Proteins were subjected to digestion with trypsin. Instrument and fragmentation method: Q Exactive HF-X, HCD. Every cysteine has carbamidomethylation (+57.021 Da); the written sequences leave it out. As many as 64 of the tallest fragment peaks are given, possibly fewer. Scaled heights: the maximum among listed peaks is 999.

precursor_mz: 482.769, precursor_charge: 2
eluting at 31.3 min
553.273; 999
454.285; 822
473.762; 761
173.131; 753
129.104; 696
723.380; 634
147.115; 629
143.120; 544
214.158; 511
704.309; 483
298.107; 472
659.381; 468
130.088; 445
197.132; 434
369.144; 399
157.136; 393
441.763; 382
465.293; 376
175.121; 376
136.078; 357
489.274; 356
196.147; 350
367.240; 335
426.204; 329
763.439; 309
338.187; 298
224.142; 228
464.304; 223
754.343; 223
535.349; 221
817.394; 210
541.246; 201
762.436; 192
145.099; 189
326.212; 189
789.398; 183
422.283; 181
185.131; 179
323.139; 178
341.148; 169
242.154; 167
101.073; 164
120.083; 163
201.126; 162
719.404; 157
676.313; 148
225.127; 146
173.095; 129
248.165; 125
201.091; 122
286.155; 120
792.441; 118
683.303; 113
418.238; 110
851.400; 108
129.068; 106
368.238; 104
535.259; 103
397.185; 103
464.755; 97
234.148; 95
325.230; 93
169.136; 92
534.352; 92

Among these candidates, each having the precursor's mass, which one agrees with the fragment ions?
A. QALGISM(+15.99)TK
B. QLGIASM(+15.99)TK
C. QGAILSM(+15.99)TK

It is B, QLGIASM(+15.99)TK. b and y ions with a match: 2 for A, 5 for B and 2 for C.

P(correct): 99%
Peak labels: y1+ at 147.115, y2+ at 248.165, y5+ at 553.273, y7+ at 723.380, b2+ at 242.154, y1-H2O+ at 129.104, y1-NH3+ at 130.088, y4-CH4SO+ at 418.238, y5-CH4SO+ at 489.274, y5-H2O+ at 535.259, y7-CH4SO+ at 659.381, b2-H2O+ at 224.142, b2-NH3+ at 225.127, b5-H2O+ at 465.293, a1+ at 101.073, a2+ at 214.158, p-H2O++ at 473.762